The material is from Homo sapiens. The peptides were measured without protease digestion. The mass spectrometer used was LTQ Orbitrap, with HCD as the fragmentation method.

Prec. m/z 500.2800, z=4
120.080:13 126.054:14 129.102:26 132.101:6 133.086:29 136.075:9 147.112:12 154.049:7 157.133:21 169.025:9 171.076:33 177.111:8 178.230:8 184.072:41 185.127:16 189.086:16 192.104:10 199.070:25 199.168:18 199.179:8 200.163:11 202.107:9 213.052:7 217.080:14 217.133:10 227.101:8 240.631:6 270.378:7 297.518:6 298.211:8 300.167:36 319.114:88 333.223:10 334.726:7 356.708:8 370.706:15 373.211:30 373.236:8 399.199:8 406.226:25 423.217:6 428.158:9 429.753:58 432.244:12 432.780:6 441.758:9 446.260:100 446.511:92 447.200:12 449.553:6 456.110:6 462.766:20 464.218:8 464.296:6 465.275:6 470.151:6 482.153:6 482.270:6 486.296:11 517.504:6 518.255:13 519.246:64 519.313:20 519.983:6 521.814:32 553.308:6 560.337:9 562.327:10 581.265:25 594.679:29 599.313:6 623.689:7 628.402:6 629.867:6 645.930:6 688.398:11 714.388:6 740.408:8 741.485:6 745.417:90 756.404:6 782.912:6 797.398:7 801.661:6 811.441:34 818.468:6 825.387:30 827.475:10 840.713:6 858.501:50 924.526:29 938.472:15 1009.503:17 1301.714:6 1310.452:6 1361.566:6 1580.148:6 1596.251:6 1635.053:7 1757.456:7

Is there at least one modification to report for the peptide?
No.

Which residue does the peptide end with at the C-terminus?
Lysine, symbol K.

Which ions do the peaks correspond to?
147.11 = y1 +K, 432.24 = y4 +VAD, 560.34 = y5 +K, 688.40 = y7 +GA, 745.42 = y8 +G, 373.21 = y8^2+, 858.50 = y9 +L, 429.75 = y9^2+, 486.30 = y10^2+ +I, 521.81 = y11^2+ +A, 519.31 = y15^3+, 562.33 = y16^3+ +E, 594.68 = y17^3+ +P, 446.26 = y17^4+, 623.69 = y18^3+ +S, 217.08 = b2 +ES, 129.10 = y1-H2O, 199.07 = b2-H2O, 581.27 = b5-H2O, 825.39 = b7-H2O, 938.47 = b8-H2O, 1009.50 = b9-H2O, 189.09 = a2, 298.21 = int(LAI), 740.41 = int(PERPFL), 120.08 = F immonium, 446.51 = y17^4+ M+1

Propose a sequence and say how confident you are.
ESPERPFLAILGGAKVADK (99%)